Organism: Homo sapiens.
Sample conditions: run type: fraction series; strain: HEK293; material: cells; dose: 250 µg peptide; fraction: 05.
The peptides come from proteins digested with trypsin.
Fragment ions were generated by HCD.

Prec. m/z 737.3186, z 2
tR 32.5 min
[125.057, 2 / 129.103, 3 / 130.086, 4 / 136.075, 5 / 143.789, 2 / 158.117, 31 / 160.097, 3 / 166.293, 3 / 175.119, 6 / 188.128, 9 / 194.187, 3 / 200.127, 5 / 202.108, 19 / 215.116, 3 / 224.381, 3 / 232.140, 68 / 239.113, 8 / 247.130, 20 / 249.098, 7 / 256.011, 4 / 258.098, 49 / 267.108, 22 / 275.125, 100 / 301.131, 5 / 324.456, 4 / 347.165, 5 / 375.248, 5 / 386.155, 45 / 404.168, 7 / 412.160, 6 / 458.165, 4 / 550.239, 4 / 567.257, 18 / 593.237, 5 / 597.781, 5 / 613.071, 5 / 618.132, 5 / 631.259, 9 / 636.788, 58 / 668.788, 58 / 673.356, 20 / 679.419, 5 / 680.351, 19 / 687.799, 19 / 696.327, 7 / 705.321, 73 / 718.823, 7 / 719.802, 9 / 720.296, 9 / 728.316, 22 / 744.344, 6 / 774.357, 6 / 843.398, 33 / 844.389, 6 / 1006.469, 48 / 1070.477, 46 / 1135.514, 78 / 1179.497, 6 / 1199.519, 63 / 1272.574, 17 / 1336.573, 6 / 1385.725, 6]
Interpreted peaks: 275.125 b(2) | 1135.514 y(9)-CH4SO | 705.321 precursor-CH4SO^2+ | 232.140 y(2) | 1199.519 y(9) | 668.788 y(10)^2+ | 636.788 y(10)-CH4SO^2+ | 1006.469 y(8)-CH4SO | 1070.477 y(8) | 386.155 b(3)-H2O | 728.316 precursor-H2O^2+ | 267.108 internal HE | 247.130 a(2) | 680.351 y(6)-CH4SO | 1272.574 y(10)-CH4SO | 631.259 y(5) | 239.113 internal HE-CO | 249.098 internal HE-H2O | 404.168 b(3) | 1336.573 y(10) | 744.344 y(6) | 175.119 y(1) | 136.075 Imm-Y | 593.237 internal HEYY | 347.165 y(3) | 215.116 y(2)-NH3
Ranking:
1. HHEYYLHM[Oxidation]DGR, 99%
Elemental formula: C64H88N20O19S | Calculated mass: 1472.6255 Da | Cleavages seen: 8 of 10 | From protein: ATP-binding cassette sub-family D member 3 (ABCD3, P28288) | Protein positions: 632-642 | Precursor neutral mass: 1472.623 Da | Stretches of unproven order: H7-M8